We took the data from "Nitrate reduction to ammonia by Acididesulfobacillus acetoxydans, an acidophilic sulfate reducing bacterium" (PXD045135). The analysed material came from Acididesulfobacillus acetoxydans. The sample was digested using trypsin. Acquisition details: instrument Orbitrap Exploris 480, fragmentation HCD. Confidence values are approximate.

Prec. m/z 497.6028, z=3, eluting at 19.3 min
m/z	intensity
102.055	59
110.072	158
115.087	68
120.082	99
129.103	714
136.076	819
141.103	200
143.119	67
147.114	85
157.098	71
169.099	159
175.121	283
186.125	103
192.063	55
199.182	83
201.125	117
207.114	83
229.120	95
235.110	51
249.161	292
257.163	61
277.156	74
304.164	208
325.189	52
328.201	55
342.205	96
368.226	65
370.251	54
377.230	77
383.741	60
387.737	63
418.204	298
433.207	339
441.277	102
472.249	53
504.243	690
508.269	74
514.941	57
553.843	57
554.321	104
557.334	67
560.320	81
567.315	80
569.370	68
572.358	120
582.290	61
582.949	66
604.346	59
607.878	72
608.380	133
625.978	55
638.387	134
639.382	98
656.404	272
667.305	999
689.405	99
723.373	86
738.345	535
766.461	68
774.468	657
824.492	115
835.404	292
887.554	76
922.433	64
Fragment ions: 175.121 = y1; 304.164 = y2; 433.207 = y3; 504.243 = y4; 667.305 = y5; 738.345 = y6; 835.404 = y7; 418.204 = y7++; 922.433 = y8; 569.370 = b5; 656.404 = b6; 377.230 = b7++; 824.492 = b8; 325.189 = b3-H2O; 638.387 = b6-H2O; 639.382 = b6-NH3; 368.226 = b7-H2O++; 141.103 = int. PA-CO; 169.099 = int. PA; 201.125 = int. LS; 207.114 = int. AY-CO; 229.120 = int. DL; 235.110 = int. AY; 342.205 = int. DLL; 102.055 = imm E; 136.076 = imm Y
Candidate: VKDLLSPAYAEER
Reliability: 99%
Intensity explained: 59%
Source protein: Acylase ACY 1 (DEACI_1130, A0A8S0XVS0)
Protein positions: 322-334
Species: Acididesulfobacillus acetoxydans
Residues whose order the peaks leave open: V1-L5